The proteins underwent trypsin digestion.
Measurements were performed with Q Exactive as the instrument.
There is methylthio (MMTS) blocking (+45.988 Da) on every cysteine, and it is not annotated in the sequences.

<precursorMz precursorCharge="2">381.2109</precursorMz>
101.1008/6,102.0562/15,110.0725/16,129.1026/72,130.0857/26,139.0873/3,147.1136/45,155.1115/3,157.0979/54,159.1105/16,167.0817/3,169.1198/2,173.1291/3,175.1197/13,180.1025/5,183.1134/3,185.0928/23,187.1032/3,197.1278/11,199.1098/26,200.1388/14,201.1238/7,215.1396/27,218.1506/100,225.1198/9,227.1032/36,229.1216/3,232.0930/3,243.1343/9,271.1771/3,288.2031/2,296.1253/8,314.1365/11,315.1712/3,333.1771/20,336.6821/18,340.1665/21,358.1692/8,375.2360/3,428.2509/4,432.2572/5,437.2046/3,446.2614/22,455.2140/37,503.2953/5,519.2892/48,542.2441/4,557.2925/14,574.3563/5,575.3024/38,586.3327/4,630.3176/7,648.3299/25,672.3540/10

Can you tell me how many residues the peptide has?
Length: 7 residues.

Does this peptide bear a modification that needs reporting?
No reportable modification.

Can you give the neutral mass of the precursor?
Result 760.407 Da; calc: (m/z − 1.00728) × 2.

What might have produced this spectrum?
IESGSIR
Probability correct: 0.99
Lower-ranked matches: none

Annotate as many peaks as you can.
imm(E) at 102.06, y1 at 175.12, a2 at 215.14, b2 at 243.13, y2-NH3 at 271.18, y2 at 288.20, y3 at 375.24, y4 at 432.26, y5 at 519.29, y6-H2O at 630.32, y6 at 648.33

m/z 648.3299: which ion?
m/z 648.3299 is y6: the last 6 residues (ESGSIR), charge 1+.